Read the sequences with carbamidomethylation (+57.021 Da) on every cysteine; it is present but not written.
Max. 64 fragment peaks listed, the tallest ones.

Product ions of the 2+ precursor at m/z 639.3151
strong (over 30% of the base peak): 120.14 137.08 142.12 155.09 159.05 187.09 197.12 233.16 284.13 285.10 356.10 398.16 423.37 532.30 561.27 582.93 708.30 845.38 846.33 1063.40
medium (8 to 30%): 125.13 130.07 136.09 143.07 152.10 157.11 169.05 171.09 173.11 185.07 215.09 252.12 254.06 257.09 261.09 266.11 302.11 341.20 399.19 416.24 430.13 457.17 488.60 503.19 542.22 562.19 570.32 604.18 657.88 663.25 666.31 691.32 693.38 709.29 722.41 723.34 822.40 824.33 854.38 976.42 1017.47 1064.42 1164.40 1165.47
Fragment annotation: 120.14 is immonium F; 136.09 is immonium Y; 137.08 is y1-H2O; 155.09 is y1; 159.05 is immonium W; 187.09 is a2; 197.12 is b2-H2O; 215.09 is b2; 284.13 is b3-H2O; 302.11 is b3; 341.20 is y2; 398.16 is y3; 423.37 is y6^2; 532.30 is y8^2; 542.22 is a5; 561.27 is y4; 562.19 is y4 13C; 570.32 is b5; 582.93 is y9^2; 691.32 is y5-NH3; 708.30 is y5; 709.29 is y5 13C; 845.38 is y6; 846.33 is y6 13C; 976.42 is y7; 1063.40 is y8; 1064.42 is y8 13C; 1164.40 is y9; 1165.47 is y9 13C
ID: LTSMHFYGWK(+8)
How sure: very high, 99%
Calculated monoisotopic mass: 1276.6154 Da
Error: +0.2 ppm
Bonds covered: 9 of 9
Taxon: Homo sapiens
Residues the ladder does not order: none

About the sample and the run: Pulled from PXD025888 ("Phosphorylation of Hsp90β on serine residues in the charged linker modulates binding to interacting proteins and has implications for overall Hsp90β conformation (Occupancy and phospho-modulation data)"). The specimen is from Homo sapiens. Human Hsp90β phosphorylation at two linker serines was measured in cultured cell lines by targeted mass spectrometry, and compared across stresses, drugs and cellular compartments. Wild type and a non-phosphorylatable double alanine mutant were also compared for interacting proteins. Run on Orbitrap Fusion. MS2 resolution: low (0.5 m/z tolerance).